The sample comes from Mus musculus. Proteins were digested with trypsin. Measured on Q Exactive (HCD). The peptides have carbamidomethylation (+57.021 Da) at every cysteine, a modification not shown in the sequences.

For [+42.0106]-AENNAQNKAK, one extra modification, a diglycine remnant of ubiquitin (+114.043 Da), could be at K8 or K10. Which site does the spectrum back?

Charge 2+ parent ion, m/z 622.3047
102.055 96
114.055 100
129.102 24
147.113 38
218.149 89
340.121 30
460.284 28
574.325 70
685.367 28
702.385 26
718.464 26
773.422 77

Evidence: y1 at 147.113 and y2 at 218.149. Fits K8. Does not fit K10. The modified residue is K8: [+42.0106]-AENNAQNK[+114.0429]AK.

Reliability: almost certain
Assigned peaks:
  102.055 immonium E
  114.055 b1
  129.102 y1-18
  147.113 y1
  218.149 y2
  460.284 y3
  574.325 y4
  685.367 y5-17
  702.385 y5
  773.422 y6